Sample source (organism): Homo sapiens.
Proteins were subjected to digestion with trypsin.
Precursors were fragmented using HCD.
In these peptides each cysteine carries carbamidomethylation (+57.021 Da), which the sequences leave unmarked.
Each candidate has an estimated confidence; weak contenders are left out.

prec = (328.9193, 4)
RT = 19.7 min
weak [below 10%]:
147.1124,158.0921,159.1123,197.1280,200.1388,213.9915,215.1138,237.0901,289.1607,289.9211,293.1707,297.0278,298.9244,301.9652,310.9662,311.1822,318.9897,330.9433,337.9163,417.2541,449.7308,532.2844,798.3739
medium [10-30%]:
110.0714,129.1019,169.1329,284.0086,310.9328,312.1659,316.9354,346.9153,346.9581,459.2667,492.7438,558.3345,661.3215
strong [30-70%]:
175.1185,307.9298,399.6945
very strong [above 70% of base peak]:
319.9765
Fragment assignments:
mz,ion
175.1185,y1
399.6945,y6^2+
492.7438,y8^2+
110.0714,imm(H)
661.3215,y5
532.2844,y4
417.2541,y3
289.1607,y2
158.0921,y1-NH3
798.3739,y6
What it could be: {"TNLSVHEDKNR": "very high"}
Mods: none
Molecular formula: C53H89N19O20
Precursor mass error: -3.8 ppm
Matched intensity: 26%
Cleavages seen: 7 of 10
Observed mass: 1311.648 Da
Order not fixed by the main ion series: T1-L3, S4-V5